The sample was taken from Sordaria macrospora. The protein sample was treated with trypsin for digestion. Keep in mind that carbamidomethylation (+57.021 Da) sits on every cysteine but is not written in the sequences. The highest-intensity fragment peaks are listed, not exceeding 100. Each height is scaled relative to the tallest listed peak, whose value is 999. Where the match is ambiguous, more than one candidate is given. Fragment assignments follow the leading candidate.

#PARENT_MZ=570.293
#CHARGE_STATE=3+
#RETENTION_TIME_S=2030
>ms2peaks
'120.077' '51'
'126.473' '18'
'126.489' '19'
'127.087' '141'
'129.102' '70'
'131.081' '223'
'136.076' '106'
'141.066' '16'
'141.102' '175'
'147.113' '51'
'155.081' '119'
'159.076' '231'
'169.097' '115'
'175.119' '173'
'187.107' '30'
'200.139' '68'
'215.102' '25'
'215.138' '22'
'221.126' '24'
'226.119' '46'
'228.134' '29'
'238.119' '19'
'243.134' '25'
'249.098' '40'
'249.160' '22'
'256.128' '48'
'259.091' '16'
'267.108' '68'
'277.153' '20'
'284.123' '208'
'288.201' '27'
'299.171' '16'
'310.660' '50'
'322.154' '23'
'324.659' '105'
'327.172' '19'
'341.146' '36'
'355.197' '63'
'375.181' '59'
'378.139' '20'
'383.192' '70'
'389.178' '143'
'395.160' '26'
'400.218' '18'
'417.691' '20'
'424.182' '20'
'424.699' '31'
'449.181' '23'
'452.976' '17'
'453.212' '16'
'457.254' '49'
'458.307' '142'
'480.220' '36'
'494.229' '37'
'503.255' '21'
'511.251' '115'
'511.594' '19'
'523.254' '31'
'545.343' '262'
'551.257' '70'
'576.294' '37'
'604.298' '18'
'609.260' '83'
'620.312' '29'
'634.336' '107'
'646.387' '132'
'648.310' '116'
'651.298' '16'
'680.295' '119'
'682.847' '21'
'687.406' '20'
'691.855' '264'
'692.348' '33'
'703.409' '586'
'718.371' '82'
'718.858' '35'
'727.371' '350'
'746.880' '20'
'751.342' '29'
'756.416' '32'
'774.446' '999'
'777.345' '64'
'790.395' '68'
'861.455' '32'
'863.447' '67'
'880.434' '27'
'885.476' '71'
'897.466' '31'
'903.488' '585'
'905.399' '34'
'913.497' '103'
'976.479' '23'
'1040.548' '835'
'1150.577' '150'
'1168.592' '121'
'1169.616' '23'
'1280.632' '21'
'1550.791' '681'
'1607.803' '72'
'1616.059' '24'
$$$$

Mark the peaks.
127.09 -> internal-GP-CO, 131.08 -> a2, 141.07 -> b2-H2O, 141.10 -> internal-PA-CO, 155.08 -> internal-GP, 159.08 -> b2, 169.10 -> internal-PA, 175.12 -> y1, 187.11 -> internal-DV-CO, 215.10 -> internal-DV, 226.12 -> internal-GPA, 228.13 -> a3, 238.12 -> b3-H2O, 249.10 -> internal-HE-H2O, 256.13 -> b3, 267.11 -> internal-HE, 284.12 -> internal-PAD, 288.20 -> y2, 341.15 -> internal-GPAD, 383.19 -> internal-PADV, 424.18 -> b5-H2O, 458.31 -> y4, 480.22 -> internal-DVQH, 511.25 -> internal-PADVQ, 523.25 -> b6-H2O, 545.34 -> y5, 576.29 -> y11-NH3^2, 634.34 -> y12^2, 646.39 -> y6, 648.31 -> internal-PADVQH, 682.85 -> y13-H2O^2, 691.86 -> y13^2, 703.41 -> y7, 718.37 -> y14-H2O^2, 718.86 -> y14-NH3^2, 727.37 -> y14^2, 774.45 -> y8, 885.48 -> y9-H2O, 903.49 -> y9, 1040.55 -> y10, 1550.79 -> y15, 1607.80 -> y16

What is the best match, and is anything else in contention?
1. TGPADVQHEAGTSGLLR | secure, 99%

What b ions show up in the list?
b2 and b3.